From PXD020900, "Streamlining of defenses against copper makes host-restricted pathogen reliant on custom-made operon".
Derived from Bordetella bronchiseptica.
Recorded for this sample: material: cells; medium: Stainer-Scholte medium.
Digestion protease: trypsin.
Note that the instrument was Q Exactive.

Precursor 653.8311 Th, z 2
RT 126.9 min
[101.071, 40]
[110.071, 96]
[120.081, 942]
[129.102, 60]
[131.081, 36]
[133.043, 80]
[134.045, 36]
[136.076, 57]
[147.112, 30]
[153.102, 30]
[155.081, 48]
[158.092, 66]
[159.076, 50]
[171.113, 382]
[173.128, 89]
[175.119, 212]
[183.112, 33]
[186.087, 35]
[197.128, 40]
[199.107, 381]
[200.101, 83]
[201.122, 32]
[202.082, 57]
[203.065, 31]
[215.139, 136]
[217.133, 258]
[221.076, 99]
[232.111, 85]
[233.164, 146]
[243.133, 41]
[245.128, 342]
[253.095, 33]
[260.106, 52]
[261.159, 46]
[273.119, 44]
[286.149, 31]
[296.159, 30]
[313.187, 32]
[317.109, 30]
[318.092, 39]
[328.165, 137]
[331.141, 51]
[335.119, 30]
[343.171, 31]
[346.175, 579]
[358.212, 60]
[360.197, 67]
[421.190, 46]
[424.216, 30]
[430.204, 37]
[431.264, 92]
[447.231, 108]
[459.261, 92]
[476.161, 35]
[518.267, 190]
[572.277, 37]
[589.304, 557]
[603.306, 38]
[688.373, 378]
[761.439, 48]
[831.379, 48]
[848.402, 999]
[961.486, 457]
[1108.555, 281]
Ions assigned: {"175.119": "y1 +R", "360.197": "y4 +GGA", "447.231": "y5 +S", "518.267": "y6 +A", "589.304": "y7 +A", "688.373": "y8 +V", "848.402": "y9 +C[+57.0215]", "961.486": "y10 +I", "1108.555": "y11 +F", "603.306": "y12^2 +P", "199.107": "b2 +TP", "346.175": "b3 +F", "459.261": "b4 +I", "158.092": "y1-NH3", "286.149": "y3-NH3", "343.171": "y4-NH3", "430.204": "y5-NH3", "572.277": "y7-NH3", "831.379": "y9-NH3", "328.165": "b3-H2O", "171.113": "a2", "431.264": "a4", "131.081": "int(AS-CO)", "159.076": "int(AS)", "186.087": "int(GGA)", "202.082": "int(SGG)", "217.133": "int(PF-CO)", "232.111": "int(C[+57.0215]V-CO)", "233.164": "int(FI-CO)", "245.128": "int(PF)", "260.106": "int(C[+57.0215]V)", "261.159": "int(FI)", "273.119": "int(ASGG)", "331.141": "int(C[+57.0215]VA)", "358.212": "int(PFI)", "421.190": "int(FIC[+57.0215])", "120.081": "F immonium", "133.043": "C(cam) immonium"}
Candidates: {"TPFIC[+57.0215]VAASGGAR": 0.99}
Elemental formula: C56H91N17O17S
Theoretical neutral mass: 1305.6500 Da
Bonds covered: 10 of 12
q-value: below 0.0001
Source protein: Acetyl-coenzyme A carboxylase carboxyl transferase subunit beta (accD, A0ABR4RJ60)
Species: Bordetella bronchiseptica
Residues whose order the peaks leave open: G10-A12